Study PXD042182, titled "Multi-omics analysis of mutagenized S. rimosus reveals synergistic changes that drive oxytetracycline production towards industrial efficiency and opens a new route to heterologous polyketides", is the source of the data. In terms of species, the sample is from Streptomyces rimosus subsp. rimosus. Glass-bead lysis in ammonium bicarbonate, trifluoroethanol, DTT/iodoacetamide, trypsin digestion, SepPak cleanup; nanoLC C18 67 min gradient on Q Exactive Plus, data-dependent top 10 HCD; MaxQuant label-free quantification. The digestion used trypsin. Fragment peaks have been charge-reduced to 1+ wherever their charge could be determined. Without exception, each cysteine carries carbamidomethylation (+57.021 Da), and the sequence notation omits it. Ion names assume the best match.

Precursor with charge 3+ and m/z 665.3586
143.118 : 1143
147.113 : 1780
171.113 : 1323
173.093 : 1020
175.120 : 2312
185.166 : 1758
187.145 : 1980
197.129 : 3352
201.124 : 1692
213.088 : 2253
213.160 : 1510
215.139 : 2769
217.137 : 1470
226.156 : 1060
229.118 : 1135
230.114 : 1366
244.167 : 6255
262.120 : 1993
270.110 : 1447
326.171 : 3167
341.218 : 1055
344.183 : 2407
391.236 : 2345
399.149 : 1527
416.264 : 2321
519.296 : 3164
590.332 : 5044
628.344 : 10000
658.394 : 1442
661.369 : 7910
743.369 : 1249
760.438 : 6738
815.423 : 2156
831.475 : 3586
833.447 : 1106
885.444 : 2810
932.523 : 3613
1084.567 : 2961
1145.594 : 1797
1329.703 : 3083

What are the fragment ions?
147.113: y(1) +K
244.167: y(2) +P
391.236: y(3) +F
519.296: y(5) +GA
590.332: y(6) +A
661.369: y(7) +A
760.438: y(8) +V
831.475: y(9) +A
932.523: y(10) +T
215.139: b(2) +LT
344.183: b(3) +E
833.447: b(8)
226.156: y(2)-H2O
197.129: b(2)-H2O
326.171: b(3)-H2O
1145.594: b(11)-H2O
187.145: a(2)
143.118: int(AV-CO)
171.113: int(AV)
173.093: int(AT)
230.114: int(TQ)

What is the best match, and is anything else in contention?
1. LTELATGFTQTAVAAGAFPK, firm

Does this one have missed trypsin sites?
No.

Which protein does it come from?
SalK (SRIMR7_05920, A0ABY3YUM4), residues 265 to 284.

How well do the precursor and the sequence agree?
The computed m/z is 665.3580; the error is therefore +1.0 ppm.

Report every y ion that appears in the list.
y1, y2, y3, y5, y6, y7, y8, y9 and y10.